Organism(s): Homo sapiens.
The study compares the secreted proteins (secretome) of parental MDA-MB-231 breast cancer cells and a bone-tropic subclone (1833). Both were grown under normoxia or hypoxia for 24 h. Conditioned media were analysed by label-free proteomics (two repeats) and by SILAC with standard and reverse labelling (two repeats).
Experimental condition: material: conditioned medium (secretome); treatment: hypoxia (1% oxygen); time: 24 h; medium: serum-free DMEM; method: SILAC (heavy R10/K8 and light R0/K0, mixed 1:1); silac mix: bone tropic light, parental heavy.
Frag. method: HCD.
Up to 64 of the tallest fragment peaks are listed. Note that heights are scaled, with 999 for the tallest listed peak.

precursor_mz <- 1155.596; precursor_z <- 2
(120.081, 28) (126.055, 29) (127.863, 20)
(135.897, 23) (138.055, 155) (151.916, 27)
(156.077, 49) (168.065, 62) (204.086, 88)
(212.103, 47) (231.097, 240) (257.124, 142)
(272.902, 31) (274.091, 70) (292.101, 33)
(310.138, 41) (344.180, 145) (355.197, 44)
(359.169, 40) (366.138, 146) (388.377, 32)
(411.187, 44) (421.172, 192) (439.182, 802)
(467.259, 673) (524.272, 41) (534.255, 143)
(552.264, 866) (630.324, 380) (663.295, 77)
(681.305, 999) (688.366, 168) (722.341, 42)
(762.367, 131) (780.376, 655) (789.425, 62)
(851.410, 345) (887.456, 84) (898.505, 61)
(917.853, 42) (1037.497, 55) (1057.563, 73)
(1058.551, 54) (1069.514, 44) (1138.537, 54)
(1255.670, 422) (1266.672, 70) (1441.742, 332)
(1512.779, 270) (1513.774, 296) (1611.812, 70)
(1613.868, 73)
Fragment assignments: y1 +H 156.08, y2 +T 257.12, y4 +PL 467.26, y5 +Y 630.32, y8 +SGI 887.46, y10 +GL 1057.56, y12 +TP 1255.67, y13 +W 1441.74, y14 +A 1512.78, b3-18 310.14, b4-18 439.18, b5-18 552.26, b6-18 681.31, b7-18 780.38, b8-18 851.41, b9-18 1037.50, b10-18 1138.54, internal-TE 231.10, internal-TEL 344.18, internal-PGLS 355.20, internal-AWT 359.17, y14 iso1 1513.77
Top hit: Q[+0.9840]PTELEVAWTPGLSGIYPLTH
Probability: 0.50
Other candidates: QPTELEVAWTPGLSGIYPLTH picked at isotope +1 (0.35)
From protein: Tyrosine-protein kinase receptor UFO (AXL, P30530)
Protein positions: 237-257
Taxon: Homo sapiens
Observed mass: 2309.177 Da